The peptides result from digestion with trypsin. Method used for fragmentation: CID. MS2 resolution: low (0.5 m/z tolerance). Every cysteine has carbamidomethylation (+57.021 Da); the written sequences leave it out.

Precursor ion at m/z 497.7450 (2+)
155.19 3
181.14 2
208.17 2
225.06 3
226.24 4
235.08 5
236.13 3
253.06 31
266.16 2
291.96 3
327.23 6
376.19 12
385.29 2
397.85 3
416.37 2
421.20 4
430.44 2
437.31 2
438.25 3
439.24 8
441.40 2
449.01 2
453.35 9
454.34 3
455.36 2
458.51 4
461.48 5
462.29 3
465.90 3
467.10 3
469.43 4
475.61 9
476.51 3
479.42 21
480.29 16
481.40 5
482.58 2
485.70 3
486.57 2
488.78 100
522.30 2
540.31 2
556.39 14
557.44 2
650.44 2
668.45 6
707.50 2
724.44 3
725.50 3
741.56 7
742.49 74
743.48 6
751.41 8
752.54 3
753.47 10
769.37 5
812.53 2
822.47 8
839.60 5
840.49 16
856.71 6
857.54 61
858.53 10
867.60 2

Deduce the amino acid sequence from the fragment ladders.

Precursor: m/z 497.7450; charge: 2+; neutral mass: 993.475 Da.

y series, C-terminal end first, starting from the mass of water plus a proton (19.018):
y? 155.19: +136.17 = a gap, not read here
y? 226.24: +71.05 = A
y? 327.23: +100.99 = T
y? 556.39: +229.16 = a mass that would fit D + N, or K/Q + T
y? 742.49: +186.10 = W
y? 857.54: +115.05 = D
From the end of the y ladder to the whole peptide (MH+): 136.94 = H

b ladder, read from the N-terminal end, beginning with a proton (1.007):
b2 253.06: +252.05 = a mass that would fit D + H
b3 439.24: +186.18 = W
b4 540.31: +101.07 = T
b5 668.45: +128.14 = K/Q
b6 769.37: +100.92 = T
Subtract the last b ion from the whole peptide (MH+, less water): 207.10 = a gap, not read here

Combined: HDWT(K/Q)TA(136.17 Da). These steps give only the mass of each gap.

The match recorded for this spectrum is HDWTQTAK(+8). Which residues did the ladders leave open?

The gap of 136.17 is K(+8), calculated 136.109.
Peptide mass: 993.476 Da (calculated).

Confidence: very strong
Ion assignments:
y1 155.19
y2 226.24
y3 327.23
y5 556.39
y6 742.49
y7 857.54
b2 253.06
b3 439.24
b4 540.31
b5 668.45
b6 769.37
y2-H2O 208.17
y4-H2O 437.31
y6-H2O 724.44
y6-NH3 725.50
b2-H2O 235.08
b3-H2O 421.20
b4-H2O 522.30
b6-H2O 751.41
b6-H2O^2+ 376.19
b7-H2O 822.47
b7 or y7-NH3 840.49
prec-H2O^2+ 488.78
y5 M+1 557.44
y6 M+1 743.48
b6-H2O M+1 752.54
y7 M+1 858.53